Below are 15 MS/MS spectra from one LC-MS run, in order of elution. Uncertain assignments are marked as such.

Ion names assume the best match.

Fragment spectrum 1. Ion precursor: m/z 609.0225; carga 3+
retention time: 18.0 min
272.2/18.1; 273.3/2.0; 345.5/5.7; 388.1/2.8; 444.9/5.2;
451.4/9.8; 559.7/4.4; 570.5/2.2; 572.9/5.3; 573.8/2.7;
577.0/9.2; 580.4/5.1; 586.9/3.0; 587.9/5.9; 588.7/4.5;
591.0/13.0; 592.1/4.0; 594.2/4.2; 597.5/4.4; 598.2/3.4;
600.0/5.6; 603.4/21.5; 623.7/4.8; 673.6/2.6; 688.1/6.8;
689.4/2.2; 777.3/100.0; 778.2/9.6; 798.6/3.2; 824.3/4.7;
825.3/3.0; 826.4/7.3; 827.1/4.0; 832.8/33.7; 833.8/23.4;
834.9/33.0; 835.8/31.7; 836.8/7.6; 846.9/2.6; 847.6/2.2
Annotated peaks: 451.4 -> y1 +K(+304.21) | 580.4 -> y2 +E | 689.4 -> b3 +(+304.21)-IRD | 688.1 -> b9^2+ | 603.4 -> precursor-H2O^3+
Putative peptide: (+304.21)-IRDVTNNQEK(+304.21), 90%

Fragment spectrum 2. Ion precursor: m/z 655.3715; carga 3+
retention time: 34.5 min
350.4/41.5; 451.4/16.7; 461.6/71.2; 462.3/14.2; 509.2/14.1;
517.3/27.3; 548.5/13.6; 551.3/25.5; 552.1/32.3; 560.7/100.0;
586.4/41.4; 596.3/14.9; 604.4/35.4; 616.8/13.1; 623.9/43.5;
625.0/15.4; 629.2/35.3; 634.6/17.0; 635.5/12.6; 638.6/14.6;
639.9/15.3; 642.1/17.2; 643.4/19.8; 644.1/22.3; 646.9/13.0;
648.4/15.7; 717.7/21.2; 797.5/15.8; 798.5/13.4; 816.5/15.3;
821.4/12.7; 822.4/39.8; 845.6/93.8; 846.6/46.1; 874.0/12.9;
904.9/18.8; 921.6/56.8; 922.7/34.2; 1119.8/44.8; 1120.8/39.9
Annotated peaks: 596.3 -> y5 | 921.6 -> y8 +PEV | 461.6 -> y8^2+ | 1119.8 -> y10 +PT | 560.7 -> y10^2+ | 604.4 -> b3 +(+304.21)-TPT | 717.7 -> b4 +L | 845.6 -> b5 +Q | 586.4 -> b3-H2O | 846.6 -> b5 isotope | 922.7 -> y8 isotope | 1120.8 -> y10 isotope
Putative peptide: (+304.21)-TPTLQPTPEVHNGLR, 90%

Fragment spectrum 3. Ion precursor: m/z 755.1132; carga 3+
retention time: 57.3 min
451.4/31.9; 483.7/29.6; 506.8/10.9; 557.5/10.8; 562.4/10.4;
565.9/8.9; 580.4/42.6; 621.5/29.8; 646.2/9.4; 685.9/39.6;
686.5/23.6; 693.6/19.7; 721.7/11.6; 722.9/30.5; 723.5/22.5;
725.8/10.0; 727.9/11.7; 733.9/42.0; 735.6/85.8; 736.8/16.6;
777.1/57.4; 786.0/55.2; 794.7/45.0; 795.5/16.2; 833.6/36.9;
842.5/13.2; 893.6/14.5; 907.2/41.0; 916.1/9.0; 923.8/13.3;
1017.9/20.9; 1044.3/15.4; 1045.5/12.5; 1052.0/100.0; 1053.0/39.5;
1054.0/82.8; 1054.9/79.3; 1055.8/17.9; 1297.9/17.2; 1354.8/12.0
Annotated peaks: 451.4 -> y1 +K(+304.21) | 580.4 -> y2 +E | 693.6 -> y3 +L | 794.7 -> y4 +T | 893.6 -> y5 +V | 1297.9 -> y8 +FQE | 557.5 -> b4^2+ | 621.5 -> b5^2+ +Q | 685.9 -> b6^2+ +E | 735.6 -> b7^2+ +V | 786.0 -> b8^2+ +T | 842.5 -> b9^2+ +L | 907.2 -> b10^2+ +E | 562.4 -> y2-H2O | 777.1 -> b8-H2O^2+ | 833.6 -> b2-H2O or b9-H2O^2+ | 795.5 -> y4 isotope
Putative peptide: (+304.21)-NK(+304.21)DFQEVTLEK(+304.21), 99%

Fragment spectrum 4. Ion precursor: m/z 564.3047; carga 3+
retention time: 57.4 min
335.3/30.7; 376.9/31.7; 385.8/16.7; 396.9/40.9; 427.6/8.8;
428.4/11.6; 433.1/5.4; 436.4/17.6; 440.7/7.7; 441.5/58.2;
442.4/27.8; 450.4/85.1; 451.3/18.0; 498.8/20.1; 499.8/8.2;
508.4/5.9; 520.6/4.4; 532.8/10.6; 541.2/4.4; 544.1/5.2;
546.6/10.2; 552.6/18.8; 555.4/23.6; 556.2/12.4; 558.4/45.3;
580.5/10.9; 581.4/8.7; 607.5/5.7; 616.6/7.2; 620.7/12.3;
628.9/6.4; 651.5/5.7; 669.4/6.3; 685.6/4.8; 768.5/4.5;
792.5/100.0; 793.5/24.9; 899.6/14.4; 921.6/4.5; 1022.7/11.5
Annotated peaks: 792.5 -> y6 | 396.9 -> y6^2+ | 921.6 -> y7 +E | 1022.7 -> y8 +T | 669.4 -> b3 +(+304.21)-HLN | 335.3 -> b3^2+ | 385.8 -> b4^2+ +T | 899.6 -> b5 +E | 450.4 -> b5^2+ | 498.8 -> b6^2+ +P | 628.9 -> b8^2+ +ME | 685.6 -> b9^2+ +I | 616.6 -> y10-H2O^2+ | 651.5 -> b3-H2O | 441.5 -> b5-H2O^2+ | 555.4 -> b2 or b7-H2O^2+ | 558.4 -> precursor-H2O^3+ | 793.5 -> y6 isotope
Putative peptide: (+304.21)-HLNTEPMEIFR, 99%

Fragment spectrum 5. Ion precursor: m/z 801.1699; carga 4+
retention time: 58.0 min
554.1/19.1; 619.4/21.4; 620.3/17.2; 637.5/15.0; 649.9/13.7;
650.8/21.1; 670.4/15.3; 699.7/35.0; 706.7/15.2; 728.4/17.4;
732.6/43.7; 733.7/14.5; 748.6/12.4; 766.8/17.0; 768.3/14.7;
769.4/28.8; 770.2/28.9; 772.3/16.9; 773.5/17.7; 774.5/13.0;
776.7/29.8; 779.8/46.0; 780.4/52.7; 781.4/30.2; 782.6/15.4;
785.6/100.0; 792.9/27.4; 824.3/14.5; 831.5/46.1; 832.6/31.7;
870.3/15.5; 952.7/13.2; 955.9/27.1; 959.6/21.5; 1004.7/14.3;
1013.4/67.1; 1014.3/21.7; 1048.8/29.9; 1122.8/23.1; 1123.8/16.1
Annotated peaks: 649.9 -> y9^2+ | 870.3 -> y13^2+ | 955.9 -> y15^2+ +GN | 1013.4 -> y16^2+ +D | 1048.8 -> y17^2+ +A | 699.7 -> y17^3+ | 748.6 -> y18^3+ +M(+15.99) | 824.3 -> y20^3+ +VQ | 619.4 -> b3 +(+304.21)-ENA | 732.6 -> b4 +L | 831.5 -> b5 +V | 959.6 -> b6 +Q | 952.7 -> b15^2+ | 733.7 -> b4 isotope | 832.6 -> b5 isotope
Putative peptide: (+304.21)-ENALVQM(+15.99)ADGNQAQLAMSHLNGHK(+304.21), 85%; else something else, 15%

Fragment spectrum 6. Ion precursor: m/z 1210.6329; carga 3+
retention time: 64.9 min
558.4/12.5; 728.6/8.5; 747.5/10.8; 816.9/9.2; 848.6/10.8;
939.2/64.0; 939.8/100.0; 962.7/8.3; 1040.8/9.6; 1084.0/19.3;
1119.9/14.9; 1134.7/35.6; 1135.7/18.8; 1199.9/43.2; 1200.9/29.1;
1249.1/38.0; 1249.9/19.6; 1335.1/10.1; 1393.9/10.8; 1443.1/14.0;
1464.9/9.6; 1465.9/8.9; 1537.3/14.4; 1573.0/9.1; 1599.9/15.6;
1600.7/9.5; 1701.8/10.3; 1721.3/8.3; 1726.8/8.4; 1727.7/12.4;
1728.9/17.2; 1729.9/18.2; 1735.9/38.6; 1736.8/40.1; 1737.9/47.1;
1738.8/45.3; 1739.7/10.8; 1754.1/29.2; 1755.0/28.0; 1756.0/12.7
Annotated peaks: 558.4 -> y5 | 728.6 -> y7 +AV | 1199.9 -> y12 | 816.9 -> y13^2+ +K(+304.21) | 939.2 -> y16^2+ +GTS | 1084.0 -> y19^2+ +SSD | 1249.1 -> y22^2+ +C(+57.02)VA | 1335.1 -> y24^2+ +GD | 747.5 -> b4 | 848.6 -> b5 +T | 962.7 -> b6 +N | 1134.7 -> b8 +GD | 1393.9 -> b10 +C(+57.02)V | 1464.9 -> b11 +A | 1754.1 -> b14 +SSD | 1728.9 -> b29^2+ | 1735.9 -> b14-H2O | 1135.7 -> b8 isotope | 1200.9 -> y12 isotope | 1465.9 -> b11 isotope | 1736.8 -> b14-H2O isotope | 1755.0 -> b14 isotope
Putative peptide: (+304.21)-QSNLTNGDC(+57.02)VASSDGTSK(+304.21)PSSSLAVAAQLR, 90%

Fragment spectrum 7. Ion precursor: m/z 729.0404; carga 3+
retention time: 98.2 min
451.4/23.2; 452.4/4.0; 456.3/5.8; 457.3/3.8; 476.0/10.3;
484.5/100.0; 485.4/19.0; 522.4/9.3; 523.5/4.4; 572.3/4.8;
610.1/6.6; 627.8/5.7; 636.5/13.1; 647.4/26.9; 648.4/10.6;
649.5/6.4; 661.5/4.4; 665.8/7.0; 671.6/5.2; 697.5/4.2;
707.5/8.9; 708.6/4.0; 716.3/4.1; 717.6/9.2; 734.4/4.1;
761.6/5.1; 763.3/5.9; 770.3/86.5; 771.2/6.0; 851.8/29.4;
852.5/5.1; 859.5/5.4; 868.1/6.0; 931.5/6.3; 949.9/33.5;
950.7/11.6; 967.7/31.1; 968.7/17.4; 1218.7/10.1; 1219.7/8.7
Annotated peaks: 451.4 -> y1 +K(+304.21) | 522.4 -> y2 +A | 636.5 -> y3 +N | 707.5 -> y4 +A | 967.7 -> y6 +PY | 770.3 -> y13^2+ | 851.8 -> y14^2+ +Y | 949.9 -> y16^2+ +PV | 647.4 -> b5 | 734.4 -> b6 +S | 1218.7 -> b12 | 610.1 -> b12^2+ | 868.1 -> b17^2+ | 852.5 -> y5-H2O | 717.6 -> y12-H2O^2+ | 716.3 -> b6-H2O | 456.3 -> a4 | 484.5 -> y6^2+ or b4 | 452.4 -> y1 isotope | 523.5 -> y2 isotope | 648.4 -> b5 isotope | 708.6 -> y4 isotope | 968.7 -> y6 isotope | 1219.7 -> b12 isotope
Putative peptide: (+42.01)-MNPVYSPGSSGVPYANAK(+304.21), 99%

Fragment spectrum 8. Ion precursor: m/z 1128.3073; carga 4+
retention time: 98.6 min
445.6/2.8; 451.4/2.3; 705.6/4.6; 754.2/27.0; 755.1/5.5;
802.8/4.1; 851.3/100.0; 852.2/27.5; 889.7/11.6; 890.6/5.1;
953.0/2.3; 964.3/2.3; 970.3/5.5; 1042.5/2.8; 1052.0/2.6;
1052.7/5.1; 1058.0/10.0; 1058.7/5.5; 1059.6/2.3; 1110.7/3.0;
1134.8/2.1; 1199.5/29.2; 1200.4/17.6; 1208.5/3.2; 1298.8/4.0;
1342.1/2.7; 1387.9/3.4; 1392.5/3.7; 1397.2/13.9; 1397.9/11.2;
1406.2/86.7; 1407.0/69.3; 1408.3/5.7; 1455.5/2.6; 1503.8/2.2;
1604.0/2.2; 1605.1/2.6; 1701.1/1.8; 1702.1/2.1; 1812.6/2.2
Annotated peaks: 451.4 -> y1 +K(+304.21) | 889.7 -> y5 | 445.6 -> y5^2+ | 1052.7 -> y6 +Y | 705.6 -> y9^2+ +PPY | 754.2 -> y10^2+ +P | 1604.0 -> y11 +P | 802.8 -> y11^2+ | 1701.1 -> y12 +P | 851.3 -> y12^2+ | 1058.0 -> y16^2+ | 1110.7 -> b9 | 1387.9 -> b11 +YN | 1199.5 -> b20^2+ | 1342.1 -> b23^2+ +PTS | 890.6 -> y5 isotope | 1605.1 -> y11 isotope | 1702.1 -> y12 isotope
Putative peptide: (+304.21)-AAEAAASAYYNPGNPHNVYMPTSQPPPPPYYPPEDK(+304.21), 90%

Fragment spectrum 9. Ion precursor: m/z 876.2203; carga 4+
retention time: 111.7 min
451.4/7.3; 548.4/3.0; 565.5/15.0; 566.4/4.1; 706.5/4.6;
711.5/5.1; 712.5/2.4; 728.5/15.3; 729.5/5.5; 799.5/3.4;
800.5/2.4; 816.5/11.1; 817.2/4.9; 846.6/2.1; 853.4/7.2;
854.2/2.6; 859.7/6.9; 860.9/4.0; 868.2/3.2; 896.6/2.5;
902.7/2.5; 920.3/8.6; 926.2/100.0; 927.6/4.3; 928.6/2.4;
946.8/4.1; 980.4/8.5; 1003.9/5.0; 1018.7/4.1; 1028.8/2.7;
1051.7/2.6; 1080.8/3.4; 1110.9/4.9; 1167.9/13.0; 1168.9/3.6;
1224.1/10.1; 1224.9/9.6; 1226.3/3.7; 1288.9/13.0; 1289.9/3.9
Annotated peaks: 451.4 -> y1 +K(+304.21) | 565.5 -> y2 +N | 728.5 -> y3 +Y | 799.5 -> y4 +A | 927.6 -> y5 +Q | 1018.7 -> b7 | 1028.8 -> b17^2+ | 1224.1 -> b20^2+ +YNL | 548.4 -> y2-NH3 | 711.5 -> y3-NH3 | 566.4 -> y2 isotope | 712.5 -> y3-NH3 isotope | 729.5 -> y3 isotope | 928.6 -> y5 isotope
Putative peptide: (+304.21)-ELPGSTELTGSTNLITHYNLEQAYNK(+304.21), 90%

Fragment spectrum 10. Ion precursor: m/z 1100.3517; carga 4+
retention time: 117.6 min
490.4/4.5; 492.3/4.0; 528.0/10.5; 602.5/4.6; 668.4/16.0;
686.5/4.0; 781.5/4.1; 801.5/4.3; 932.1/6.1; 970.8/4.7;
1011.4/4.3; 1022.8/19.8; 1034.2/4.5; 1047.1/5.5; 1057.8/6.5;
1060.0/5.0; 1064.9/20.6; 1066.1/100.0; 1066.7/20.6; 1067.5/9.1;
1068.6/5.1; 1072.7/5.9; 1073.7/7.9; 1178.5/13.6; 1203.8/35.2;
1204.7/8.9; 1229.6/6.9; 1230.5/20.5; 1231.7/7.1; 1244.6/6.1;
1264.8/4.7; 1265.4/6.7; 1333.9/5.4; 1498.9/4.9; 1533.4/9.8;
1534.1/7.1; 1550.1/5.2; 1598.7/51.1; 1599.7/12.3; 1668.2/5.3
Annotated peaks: 668.4 -> y6 | 781.5 -> y7 +I | 1333.9 -> y13 | 1022.8 -> y20^2+ | 1550.1 -> y27^2+ | 1598.7 -> y28^2+ +P | 1066.1 -> y28^3+ | 490.4 -> b2 +(+304.21)-GQ | 686.5 -> b4 +PV | 801.5 -> b5 +D | 1072.7 -> b8 +LSA | 1203.8 -> b9 +M | 1178.5 -> b17^2+ | 1533.4 -> b24^2+ | 1668.2 -> b27^2+ +PTA | 1230.5 -> y21-NH3^2+ | 528.0 -> b8-H2O^2+ | 1204.7 -> b9 isotope
Putative peptide: (+304.21)-GQPVDLSAMPPAPEDLK(+304.21)PQQASQAPTAPSVIPPAVER, 90%

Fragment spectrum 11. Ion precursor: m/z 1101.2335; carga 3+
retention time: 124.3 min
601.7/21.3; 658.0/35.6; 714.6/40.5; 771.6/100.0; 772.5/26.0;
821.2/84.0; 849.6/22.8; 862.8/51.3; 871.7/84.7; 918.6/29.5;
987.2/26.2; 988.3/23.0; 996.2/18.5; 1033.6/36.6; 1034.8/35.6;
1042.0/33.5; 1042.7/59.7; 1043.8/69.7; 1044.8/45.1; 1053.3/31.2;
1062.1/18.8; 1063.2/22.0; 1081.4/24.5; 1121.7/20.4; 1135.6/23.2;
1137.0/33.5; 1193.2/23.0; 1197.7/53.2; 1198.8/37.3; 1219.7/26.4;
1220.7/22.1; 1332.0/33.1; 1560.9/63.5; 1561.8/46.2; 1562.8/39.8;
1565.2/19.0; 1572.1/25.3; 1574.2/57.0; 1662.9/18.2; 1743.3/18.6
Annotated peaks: 918.6 -> y4 | 1033.6 -> y5 +D | 1219.7 -> y6 +W | 1560.9 -> y9 +PED | 1332.0 -> y16^2+ | 601.7 -> b5^2+ | 658.0 -> b6^2+ +L | 714.6 -> b7^2+ +L | 821.2 -> b9^2+ +NV | 871.7 -> b10^2+ +T | 1135.6 -> b14^2+ | 862.8 -> b10-H2O^2+ | 771.6 -> y3 or b8^2+ | 1220.7 -> y6 isotope | 1561.8 -> y9 isotope
Putative peptide: (+304.21)-GYDK(+304.21)ELLNVTPEDWDFC(+57.02)C(+57.02)K(+304.21), 99%

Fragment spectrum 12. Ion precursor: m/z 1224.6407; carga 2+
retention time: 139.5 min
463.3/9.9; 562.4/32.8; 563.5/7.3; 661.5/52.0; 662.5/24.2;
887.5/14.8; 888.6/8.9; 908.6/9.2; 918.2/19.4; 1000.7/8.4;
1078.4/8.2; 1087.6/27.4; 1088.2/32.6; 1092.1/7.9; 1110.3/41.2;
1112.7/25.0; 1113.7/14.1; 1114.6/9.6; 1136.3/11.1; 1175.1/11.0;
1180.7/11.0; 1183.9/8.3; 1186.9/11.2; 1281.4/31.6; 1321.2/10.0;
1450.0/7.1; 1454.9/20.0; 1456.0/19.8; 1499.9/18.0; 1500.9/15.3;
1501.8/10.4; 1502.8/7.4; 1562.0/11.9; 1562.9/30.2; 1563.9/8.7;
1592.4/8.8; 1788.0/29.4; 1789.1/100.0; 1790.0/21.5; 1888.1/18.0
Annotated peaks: 1000.7 -> y8 | 1562.0 -> y13 | 1788.0 -> y15 +PE | 463.3 -> b2 +(+304.21)-GT | 562.4 -> b3 +V | 661.5 -> b4 +V | 887.5 -> b6 +PE | 1112.7 -> y9-NH3 | 563.5 -> b3 isotope | 662.5 -> b4 isotope | 888.6 -> b6 isotope
Putative peptide: (+304.21)-GTVVPEPFSTESFTLDVYR, 90%

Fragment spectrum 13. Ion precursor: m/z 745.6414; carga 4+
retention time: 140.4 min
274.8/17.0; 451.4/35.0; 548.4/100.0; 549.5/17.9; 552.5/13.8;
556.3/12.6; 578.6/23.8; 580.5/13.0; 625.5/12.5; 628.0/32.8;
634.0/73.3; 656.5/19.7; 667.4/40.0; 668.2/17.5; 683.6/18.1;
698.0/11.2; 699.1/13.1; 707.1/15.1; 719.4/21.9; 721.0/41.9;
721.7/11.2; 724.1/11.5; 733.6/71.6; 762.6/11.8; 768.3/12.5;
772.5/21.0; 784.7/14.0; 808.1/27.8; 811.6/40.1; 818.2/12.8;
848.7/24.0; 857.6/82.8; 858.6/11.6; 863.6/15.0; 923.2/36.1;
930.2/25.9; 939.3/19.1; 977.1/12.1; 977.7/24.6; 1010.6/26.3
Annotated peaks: 451.4 -> y1 +K(+304.21) | 548.4 -> y2 +P | 274.8 -> y2^2+ | 552.5 -> y7^2+ | 634.0 -> y8^2+ +Y | 683.6 -> y9^2+ +V | 784.7 -> y11^2+ +AM | 863.6 -> y13^2+ +GT | 628.0 -> b8^2+ | 707.1 -> b10^2+ +GT | 808.1 -> b12^2+ +AM | 857.6 -> b13^2+ +V | 939.3 -> b14^2+ +Y | 698.0 -> b10-H2O^2+ | 733.6 -> b11-H2O^2+ | 848.7 -> b13-H2O^2+ | 930.2 -> b14-H2O^2+ | 549.5 -> y2 isotope
Putative peptide: (+304.21)-DPNTYFIVGTAMVYPEEAEPK(+304.21), 90%

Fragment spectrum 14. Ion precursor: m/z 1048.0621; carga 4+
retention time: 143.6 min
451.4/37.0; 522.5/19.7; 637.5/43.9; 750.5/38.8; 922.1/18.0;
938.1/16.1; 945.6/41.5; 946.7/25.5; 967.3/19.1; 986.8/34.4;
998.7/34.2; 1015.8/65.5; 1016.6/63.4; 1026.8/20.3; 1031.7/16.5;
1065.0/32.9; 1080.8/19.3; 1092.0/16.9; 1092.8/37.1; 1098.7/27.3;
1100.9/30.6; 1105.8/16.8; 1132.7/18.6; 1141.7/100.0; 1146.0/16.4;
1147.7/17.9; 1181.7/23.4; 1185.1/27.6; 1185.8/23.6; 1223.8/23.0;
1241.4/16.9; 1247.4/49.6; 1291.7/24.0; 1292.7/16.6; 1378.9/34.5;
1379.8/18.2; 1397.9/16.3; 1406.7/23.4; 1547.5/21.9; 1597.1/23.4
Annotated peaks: 451.4 -> y1 +K(+304.21) | 522.5 -> y2 +A | 637.5 -> y3 +D | 750.5 -> y4 +I | 998.7 -> y6 +TF | 1015.8 -> y13^2+ | 1100.9 -> y15^2+ +AV | 1406.7 -> y21^2+ | 938.1 -> y21^3+ | 967.3 -> y22^3+ +S | 945.6 -> b6 | 1291.7 -> b8 +C(+57.02)W | 1378.9 -> b9 +S | 1080.8 -> b17^2+ | 986.8 -> b15-H2O^2+ | 946.7 -> b6 isotope | 1292.7 -> b8 isotope | 1379.8 -> b9 isotope
Putative peptide: (+304.21)-GENINIC(+57.02)WSPDGQTIAVGNK(+304.21)DDVVTFIDAK(+304.21), 90%

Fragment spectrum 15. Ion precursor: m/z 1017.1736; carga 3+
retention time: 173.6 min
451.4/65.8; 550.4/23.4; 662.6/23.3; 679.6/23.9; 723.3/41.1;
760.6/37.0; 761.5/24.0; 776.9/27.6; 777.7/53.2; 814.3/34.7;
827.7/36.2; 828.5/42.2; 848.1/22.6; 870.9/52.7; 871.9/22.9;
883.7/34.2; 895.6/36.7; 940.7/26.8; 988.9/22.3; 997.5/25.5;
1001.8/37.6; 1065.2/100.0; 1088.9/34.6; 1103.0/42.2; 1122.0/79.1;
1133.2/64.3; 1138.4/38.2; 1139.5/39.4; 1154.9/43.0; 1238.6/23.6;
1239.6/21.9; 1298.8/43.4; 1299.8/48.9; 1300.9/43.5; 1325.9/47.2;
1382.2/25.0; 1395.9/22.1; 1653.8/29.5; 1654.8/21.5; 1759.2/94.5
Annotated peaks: 662.6 -> y5 | 1395.9 -> y11 | 1299.8 -> y22^2+ | 814.3 -> b4 | 827.7 -> b12^2+ | 1138.4 -> b17^2+
Putative peptide: (+304.21)-FC(+57.02)DSQDADLAQVESFQELNFLLR, 60%; else something else, 40%

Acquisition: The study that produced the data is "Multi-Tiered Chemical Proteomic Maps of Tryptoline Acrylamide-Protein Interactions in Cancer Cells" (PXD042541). The specimen is from Homo sapiens. The sample: strain: Ramos; material: cells. The proteins were cleaved with trypsin. Dissociation method: CID. Fragment masses are of low resolution, good to about 0.5 m/z.